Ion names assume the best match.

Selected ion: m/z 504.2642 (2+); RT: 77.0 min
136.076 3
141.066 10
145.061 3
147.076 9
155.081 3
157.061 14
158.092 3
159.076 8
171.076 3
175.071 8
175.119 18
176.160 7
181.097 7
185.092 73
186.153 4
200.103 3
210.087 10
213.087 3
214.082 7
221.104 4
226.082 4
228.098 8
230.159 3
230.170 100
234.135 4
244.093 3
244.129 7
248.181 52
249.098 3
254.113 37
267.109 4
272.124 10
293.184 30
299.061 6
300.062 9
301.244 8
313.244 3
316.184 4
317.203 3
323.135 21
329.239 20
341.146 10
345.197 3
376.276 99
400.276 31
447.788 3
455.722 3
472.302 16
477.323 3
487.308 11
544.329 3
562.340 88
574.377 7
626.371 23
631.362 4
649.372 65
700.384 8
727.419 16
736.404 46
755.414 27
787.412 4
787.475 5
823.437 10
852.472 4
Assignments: 376.28 is y1, 562.34 is y3, 649.37 is y4, 736.40 is y5, 823.44 is y6, 185.09 is b2, 272.12 is b3, 487.31 is y2-H2O, 544.33 is y3-H2O, 631.36 is y4-H2O, 316.18 is y4-H2O++, 254.11 is b3-H2O, 341.15 is b4-H2O, 244.13 is a3, 141.07 is internal AS-H2O, 145.06 is internal SG, 147.08 is internal SS-CO, 157.06 is internal SS-H2O, 159.08 is internal AS, 175.07 is internal SS, 230.17 is cleaved tag
ID: (+42.01)-AASSSGEK(+229.16) (prob. 99%)
Modified residues: acetylation on the N-terminus and a TMT 6/10/11-plex tag on K8
Calculated monoisotopic mass: 1006.5134 Da
Mass error: +0.4 ppm
Matched intensity: 60%
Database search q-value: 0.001

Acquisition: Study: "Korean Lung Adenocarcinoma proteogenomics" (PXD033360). The sample was obtained from Homo sapiens. Conditions of this sample: material: lung tissue; clinical group: never-smoker lung adenocarcinoma without EGFR or ALK alteration; extract: tryptic peptides, high-pH reversed-phase fraction, global proteome; fraction: 1. Cleaved with trypsin. How were the spectra acquired? On Q Exactive, using HCD.